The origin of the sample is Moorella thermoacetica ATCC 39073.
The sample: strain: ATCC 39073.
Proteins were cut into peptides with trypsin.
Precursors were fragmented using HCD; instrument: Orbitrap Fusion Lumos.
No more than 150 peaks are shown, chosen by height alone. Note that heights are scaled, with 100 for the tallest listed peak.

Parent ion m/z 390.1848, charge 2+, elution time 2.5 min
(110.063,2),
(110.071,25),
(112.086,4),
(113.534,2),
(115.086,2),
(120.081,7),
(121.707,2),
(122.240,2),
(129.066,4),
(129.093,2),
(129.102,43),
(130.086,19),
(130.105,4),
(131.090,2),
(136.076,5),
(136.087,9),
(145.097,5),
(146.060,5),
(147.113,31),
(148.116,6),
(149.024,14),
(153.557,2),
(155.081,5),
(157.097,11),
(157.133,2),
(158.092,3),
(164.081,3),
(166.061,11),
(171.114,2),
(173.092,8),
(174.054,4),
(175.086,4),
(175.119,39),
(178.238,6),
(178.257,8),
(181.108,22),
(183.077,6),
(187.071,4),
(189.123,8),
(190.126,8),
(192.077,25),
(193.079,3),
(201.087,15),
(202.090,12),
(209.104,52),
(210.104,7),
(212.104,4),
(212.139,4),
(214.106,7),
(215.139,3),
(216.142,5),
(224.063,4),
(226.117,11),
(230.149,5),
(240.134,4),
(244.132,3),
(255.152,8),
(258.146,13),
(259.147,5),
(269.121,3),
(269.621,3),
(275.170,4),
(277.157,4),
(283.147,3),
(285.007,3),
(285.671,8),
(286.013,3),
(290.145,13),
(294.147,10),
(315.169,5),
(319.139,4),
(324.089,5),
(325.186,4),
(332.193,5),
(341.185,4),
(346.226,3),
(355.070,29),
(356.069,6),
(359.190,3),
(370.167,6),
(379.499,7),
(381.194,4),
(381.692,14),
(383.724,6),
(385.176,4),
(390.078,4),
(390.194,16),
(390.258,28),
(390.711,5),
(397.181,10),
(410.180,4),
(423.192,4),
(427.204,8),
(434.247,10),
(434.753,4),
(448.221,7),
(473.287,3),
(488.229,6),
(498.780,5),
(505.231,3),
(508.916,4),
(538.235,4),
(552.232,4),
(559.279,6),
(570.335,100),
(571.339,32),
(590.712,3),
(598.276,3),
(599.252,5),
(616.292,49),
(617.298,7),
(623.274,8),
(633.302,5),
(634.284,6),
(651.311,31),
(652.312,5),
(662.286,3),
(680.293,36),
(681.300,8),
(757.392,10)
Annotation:
m/z 147.113: y1
m/z 294.147: y2
m/z 423.192: y3
m/z 552.232: y4
m/z 623.274: y5
m/z 680.293: y6
m/z 157.097: b2
m/z 130.086: y1-NH3
m/z 230.149: y2-CH4SO
m/z 359.190: y3-CH4SO
m/z 616.292: y6-CH4SO
m/z 662.286: y6-H2O
m/z 129.102: a2
m/z 130.105: a2 isotope
m/z 131.090: y1-NH3 isotope
m/z 148.116: y1 isotope
m/z 617.298: y6-CH4SO isotope
m/z 681.300: y6 isotope
Putative IDs: {"VGAEEM(ox)K": "99%"}
Modified residues: oxidation on M6 | Molecular formula: C31H54N8O13S | Precursor mass error: +2.5 ppm | Bond coverage: 6 of 6 | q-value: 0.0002 | Order not shown by the fragments: none